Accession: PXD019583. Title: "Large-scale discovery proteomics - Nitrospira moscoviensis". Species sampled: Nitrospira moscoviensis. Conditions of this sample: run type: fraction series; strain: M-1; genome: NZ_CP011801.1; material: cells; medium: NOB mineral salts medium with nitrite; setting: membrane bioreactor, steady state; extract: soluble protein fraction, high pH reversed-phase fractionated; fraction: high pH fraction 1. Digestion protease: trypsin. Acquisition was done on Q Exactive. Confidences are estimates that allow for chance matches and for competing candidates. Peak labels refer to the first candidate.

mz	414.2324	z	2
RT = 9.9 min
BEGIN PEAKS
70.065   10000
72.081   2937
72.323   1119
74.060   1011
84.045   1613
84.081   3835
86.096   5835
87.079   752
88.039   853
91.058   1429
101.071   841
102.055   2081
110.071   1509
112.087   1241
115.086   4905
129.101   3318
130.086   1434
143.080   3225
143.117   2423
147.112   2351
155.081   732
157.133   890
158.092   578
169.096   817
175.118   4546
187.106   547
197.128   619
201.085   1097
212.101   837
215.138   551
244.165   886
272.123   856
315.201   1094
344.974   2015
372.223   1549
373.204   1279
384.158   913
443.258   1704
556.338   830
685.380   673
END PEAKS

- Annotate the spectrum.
    147.112 y1 +K
  315.201 y3 +PA
  372.223 y4 +G
  443.258 y5 +A
  556.338 y6 +L
  685.380 y7 +E
  143.080 b2 +AA
  272.123 b3 +E
  129.101 y1-H2O
  130.086 y1-NH3
  115.086 a2
  155.081 internal GP
  169.096 internal PA
  201.085 internal AE
  70.065 P immonium
  84.045 E-H2O immonium
  84.081 K-NH3 immonium
  86.096 L/I immonium
  102.055 E immonium

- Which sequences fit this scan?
  AAELAGPAK (prob. 0.99)

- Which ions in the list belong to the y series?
  y1, y3, y4, y5, y6 and y7.

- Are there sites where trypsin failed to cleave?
  No site was missed.

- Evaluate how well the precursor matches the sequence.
  The deviation from the calculated m/z of 414.2347 is -5.6 ppm.

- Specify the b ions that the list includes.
  b2 and b3.